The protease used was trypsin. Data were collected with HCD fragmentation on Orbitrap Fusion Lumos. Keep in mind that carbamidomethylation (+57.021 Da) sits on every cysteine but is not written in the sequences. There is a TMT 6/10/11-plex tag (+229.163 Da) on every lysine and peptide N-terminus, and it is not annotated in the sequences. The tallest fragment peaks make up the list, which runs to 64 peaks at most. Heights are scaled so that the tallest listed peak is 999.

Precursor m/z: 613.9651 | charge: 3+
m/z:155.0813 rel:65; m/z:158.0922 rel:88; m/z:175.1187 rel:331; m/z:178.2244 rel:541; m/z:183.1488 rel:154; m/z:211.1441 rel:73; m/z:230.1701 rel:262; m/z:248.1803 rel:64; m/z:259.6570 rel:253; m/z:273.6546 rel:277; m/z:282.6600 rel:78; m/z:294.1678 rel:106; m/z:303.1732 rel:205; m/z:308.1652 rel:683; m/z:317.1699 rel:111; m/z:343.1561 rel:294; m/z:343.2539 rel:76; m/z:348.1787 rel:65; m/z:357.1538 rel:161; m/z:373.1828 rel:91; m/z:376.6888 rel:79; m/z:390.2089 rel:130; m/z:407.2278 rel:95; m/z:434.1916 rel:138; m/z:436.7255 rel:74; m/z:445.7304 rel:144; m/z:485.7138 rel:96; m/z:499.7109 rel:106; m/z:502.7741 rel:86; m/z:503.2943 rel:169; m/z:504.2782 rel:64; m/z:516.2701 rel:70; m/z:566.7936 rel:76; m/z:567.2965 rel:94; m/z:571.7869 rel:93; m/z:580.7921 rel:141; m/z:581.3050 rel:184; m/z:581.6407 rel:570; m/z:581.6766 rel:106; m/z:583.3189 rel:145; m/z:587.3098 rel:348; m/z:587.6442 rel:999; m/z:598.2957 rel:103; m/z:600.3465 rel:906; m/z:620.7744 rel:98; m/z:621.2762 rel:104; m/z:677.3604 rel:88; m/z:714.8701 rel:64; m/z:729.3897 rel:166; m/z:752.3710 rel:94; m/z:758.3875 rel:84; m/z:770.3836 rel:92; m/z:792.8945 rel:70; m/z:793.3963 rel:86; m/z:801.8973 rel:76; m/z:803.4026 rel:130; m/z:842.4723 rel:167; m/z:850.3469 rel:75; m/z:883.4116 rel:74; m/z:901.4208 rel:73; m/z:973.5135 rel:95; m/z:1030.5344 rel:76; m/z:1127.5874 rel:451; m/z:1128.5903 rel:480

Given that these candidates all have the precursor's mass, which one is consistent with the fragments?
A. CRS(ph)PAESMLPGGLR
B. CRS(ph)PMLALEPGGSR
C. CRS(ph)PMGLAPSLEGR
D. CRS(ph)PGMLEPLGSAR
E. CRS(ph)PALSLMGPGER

Option D.

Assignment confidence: 0.99
Annotation: 158.0922 [y1-NH3], 175.1187 [y1], 230.1701 [tag ion], 273.6546 [b2^2+], 308.1652 [b3-H3PO4^2+], 357.1538 [b3^2+], 373.1828 [y4-NH3], 390.2089 [y4], 434.1916 [b5^2+], 499.7109 [b6^2+], 503.2943 [y5], 571.7869 [b8-H3PO4^2+], 581.3050 [p-H3PO4^3+], 583.3189 [y6-NH3], 600.3465 [y6], 620.7744 [b8^2+], 621.2762 [b8^2+ 13C], 729.3897 [y7], 842.4723 [y8], 850.3469 [b5-NH3], 973.5135 [y9], 1030.5344 [y10], 1127.5874 [y11], 1128.5903 [y11 13C]